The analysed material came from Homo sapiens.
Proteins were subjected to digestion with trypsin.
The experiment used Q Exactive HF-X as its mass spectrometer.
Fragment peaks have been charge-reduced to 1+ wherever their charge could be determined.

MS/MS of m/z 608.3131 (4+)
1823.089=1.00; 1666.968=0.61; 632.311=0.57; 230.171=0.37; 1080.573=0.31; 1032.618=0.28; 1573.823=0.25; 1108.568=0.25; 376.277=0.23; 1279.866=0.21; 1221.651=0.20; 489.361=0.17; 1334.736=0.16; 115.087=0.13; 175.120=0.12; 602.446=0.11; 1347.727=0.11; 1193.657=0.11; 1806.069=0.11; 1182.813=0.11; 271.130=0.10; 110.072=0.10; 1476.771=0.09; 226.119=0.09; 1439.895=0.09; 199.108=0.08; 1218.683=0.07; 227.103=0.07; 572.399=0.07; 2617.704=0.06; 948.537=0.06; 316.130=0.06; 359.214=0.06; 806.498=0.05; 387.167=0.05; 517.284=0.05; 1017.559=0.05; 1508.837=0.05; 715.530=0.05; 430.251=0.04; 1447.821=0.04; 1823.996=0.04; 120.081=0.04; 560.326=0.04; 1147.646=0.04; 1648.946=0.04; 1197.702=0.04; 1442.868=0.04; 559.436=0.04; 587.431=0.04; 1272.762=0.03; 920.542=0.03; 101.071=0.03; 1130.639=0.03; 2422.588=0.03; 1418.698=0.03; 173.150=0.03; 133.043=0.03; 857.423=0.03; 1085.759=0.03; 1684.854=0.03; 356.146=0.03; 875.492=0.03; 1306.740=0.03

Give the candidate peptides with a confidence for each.
(tmt)-EASDPQPEEADGGLK(tmt)SWR
Assignment confidence: confident, 99%

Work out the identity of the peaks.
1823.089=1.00 [none]; 1666.968=0.61 [none]; 632.311=0.57 [b4]; 230.171=0.37 [tag ion]; 1080.573=0.31 [none]; 1032.618=0.28 [y7]; 1573.823=0.25 [y12]; 1108.568=0.25 [none]; 376.277=0.23 [none]; 1279.866=0.21 [none]; 1221.651=0.20 [none]; 489.361=0.17 [none]; 1334.736=0.16 [none]; 115.087=0.13 [none]; 175.120=0.12 [y1]; 602.446=0.11 [none]; 1347.727=0.11 [y10]; 1193.657=0.11 [none]; 1806.069=0.11 [none]; 1182.813=0.11 [none]; 271.130=0.10 [none]; 110.072=0.10 [none]; 1476.771=0.09 [y11]; 226.119=0.09 [none]; 1439.895=0.09 [none]; 199.108=0.08 [none]; 1218.683=0.07 [y9]; 227.103=0.07 [none]; 572.399=0.07 [none]; 2617.704=0.06 [none]; 948.537=0.06 [none]; 316.130=0.06 [none]; 359.214=0.06 [b1]; 806.498=0.05 [none]; 387.167=0.05 [none]; 517.284=0.05 [b3]; 1017.559=0.05 [none]; 1508.837=0.05 [none]; 715.530=0.05 [none]; 430.251=0.04 [b2]; 1447.821=0.04 [none]; 1823.996=0.04 [none]; 120.081=0.04 [none]; 560.326=0.04 [none]; 1147.646=0.04 [y8]; 1648.946=0.04 [none]; 1197.702=0.04 [none]; 1442.868=0.04 [none]; 559.436=0.04 [none]; 587.431=0.04 [none]; 1272.762=0.03 [none]; 920.542=0.03 [none]; 101.071=0.03 [Imm-Q]; 1130.639=0.03 [none]; 2422.588=0.03 [none]; 1418.698=0.03 [none]; 173.150=0.03 [none]; 133.043=0.03 [none]; 857.423=0.03 [b6]; 1085.759=0.03 [none]; 1684.854=0.03 [y13-17]; 356.146=0.03 [internal-PEE]; 875.492=0.03 [none]; 1306.740=0.03 [none]

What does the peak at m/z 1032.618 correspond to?
Peak at m/z 1032.618, assigned y7: the last 7 residues (GGLKSWR), charge 1+.